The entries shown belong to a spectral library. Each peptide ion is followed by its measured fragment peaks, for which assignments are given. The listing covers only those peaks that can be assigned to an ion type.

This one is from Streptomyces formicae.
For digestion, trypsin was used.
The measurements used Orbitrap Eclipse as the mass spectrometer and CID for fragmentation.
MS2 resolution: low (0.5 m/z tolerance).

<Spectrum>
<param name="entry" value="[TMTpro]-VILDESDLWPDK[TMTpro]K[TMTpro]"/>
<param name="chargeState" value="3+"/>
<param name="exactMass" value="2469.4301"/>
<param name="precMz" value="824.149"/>
<MZ>404.2 442.3 451.3 517.4 548.3 630.4 641.4 679.4 688.9 698.3 745.6 746.4 755.3 863.4 874.5 883.6 977.5 1011.0 1034.6 1076.6 1095.7 1096.6 1189.6 1375.6 1376.6</MZ>
<rel>1721 3991 1320 1879 10000 1601 4446 5003 1064 3530 2687 956 851 2290 856 893 885 1818 3179 4613 8865 6106 4094 2240 2199</rel>
<ann>"b1+" "y2++" "y1+" "b2+" "y4++" "b3+" "y5++" "b9-H2O++" "b9++ or y6-H2O++" "y6++" "b4+" "b4+ 13C" "y7++" "y9++" "b5+" "y2+" "y11++" "b12++" "y12++" "b7+" "y4+" "y4+ 13C" "b8+" "b9+" "b9+ 13C"</ann>
</Spectrum>
Reliability: very high

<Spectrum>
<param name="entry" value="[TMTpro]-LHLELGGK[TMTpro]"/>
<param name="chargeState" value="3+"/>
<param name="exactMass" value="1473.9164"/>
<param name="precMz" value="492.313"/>
<MZ>278.1 334.7 339.7 399.2 451.3 455.8 484.3 508.3 509.4 512.8 555.4 556.4 565.4 668.4 678.5 679.4 797.4 807.4</MZ>
<rel>1167 971 362 10000 1361 7622 3873 2712 354 950 1830 200 7445 282 3254 958 260 621</rel>
<ann>"b2++" "b3++" "y4++" "b4++" "y1+" "b5++" "b6++" "y2+" "y2+ 13C" "b7++" "b2+" "b2+ 13C" "y3+" "b3+" "y4+" "y4+ 13C" "b4+" "y5+"</ann>
</Spectrum>
Reliability: very high

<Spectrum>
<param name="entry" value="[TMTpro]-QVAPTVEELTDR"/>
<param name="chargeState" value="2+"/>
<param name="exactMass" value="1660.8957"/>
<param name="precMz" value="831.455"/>
<MZ>405.3 433.3 504.3 532.4 603.4 604.3 633.3 801.5 822.5 861.4 900.5 1029.6 1059.5 1060.5 1130.5 1158.6 1159.7 1229.7 1230.6 1271.7 1469.7 1487.8 1488.8</MZ>
<rel>1059 6134 3124 5935 7544 711 2614 732 2075 756 1690 2470 10000 1690 8027 2879 474 9210 1409 1231 579 7345 1717</rel>
<ann>"a1+" "b1+" "y4+ or a2+" "b2+" "b3+" "b3+ 13C" "y5+" "b5+" "precursor-H2O++" "y7+" "b6+" "b7+" "y9+" "y9+ 13C" "y10+" "b8+" "b8+ 13C" "y11+" "y11+ 13C" "b9+" "b11-H2O+" "b11+" "b11+ 13C"</ann>
</Spectrum>
Reliability: very high

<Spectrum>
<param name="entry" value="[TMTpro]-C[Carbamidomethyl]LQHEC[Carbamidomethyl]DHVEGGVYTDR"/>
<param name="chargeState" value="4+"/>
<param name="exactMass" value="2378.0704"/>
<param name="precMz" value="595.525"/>
<MZ>391.1 462.2 465.2 495.5 538.5 554.2 576.6 578.3 609.6 624.7 653.3 692.8 706.3 707.3 710.3 742.4 767.3 768.3 837.8 863.8 896.4 897.4 995.5</MZ>
<rel>380 4644 857 1152 10000 2537 1942 504 878 850 518 5386 1365 339 687 804 4727 1655 1482 835 4739 2230 258</rel>
<ann>"y3+" "b8+++" "b1+" "b9+++" "b10+++" "y4+" "b12+++" "b2+" "b13+++" "y11++ or b7++" "y5+" "b8++" "b3+" "b3+ 13C" "y6+" "b9++" "y7+" "y7+ 13C" "y14++" "b12++" "y8+" "y8+ 13C" "y9+"</ann>
</Spectrum>
Reliability: very high

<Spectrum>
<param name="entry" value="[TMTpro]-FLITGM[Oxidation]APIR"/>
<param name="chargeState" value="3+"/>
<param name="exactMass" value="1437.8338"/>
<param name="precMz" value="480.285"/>
<MZ>175.2 381.2 409.8 437.7 452.2 474.3 565.4 566.3 678.5 679.5 761.4 762.4</MZ>
<rel>1239 7476 5076 2504 6280 10000 6778 813 5044 778 4651 1691</rel>
<ann>"y1+" "y7++" "b5-H2O++" "y8++" "b1+" "precursor-H2O+++" "b2+" "b2+ 13C" "b3+" "b3+ 13C" "y7+" "y7+ 13C"</ann>
</Spectrum>
Reliability: very high

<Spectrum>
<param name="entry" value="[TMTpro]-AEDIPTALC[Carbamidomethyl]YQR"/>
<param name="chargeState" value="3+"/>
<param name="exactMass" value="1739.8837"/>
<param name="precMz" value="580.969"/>
<MZ>303.1 466.3 492.7 495.7 501.6 504.7 505.3 552.5 558.3 620.4 621.3 626.3 627.1 733.4 739.3 740.3 810.4 911.4 990.5 1008.5 1009.6</MZ>
<rel>221 1490 5054 6641 991 10000 3811 3335 1914 4712 547 1970 543 8926 2329 338 349 364 1030 1238 320</rel>
<ann>"y2+" "y3+" "b7-H2O++" "y8-H2O++" "b7++" "y8++" "b2+" "y9-H2O++" "b8++" "b3+" "b3+ 13C" "y4+" "y4+ 13C" "b4+" "y5+" "y5+ 13C" "y6+" "y7+" "y8-H2O+" "y8+" "y8+ 13C"</ann>
</Spectrum>
Reliability: very high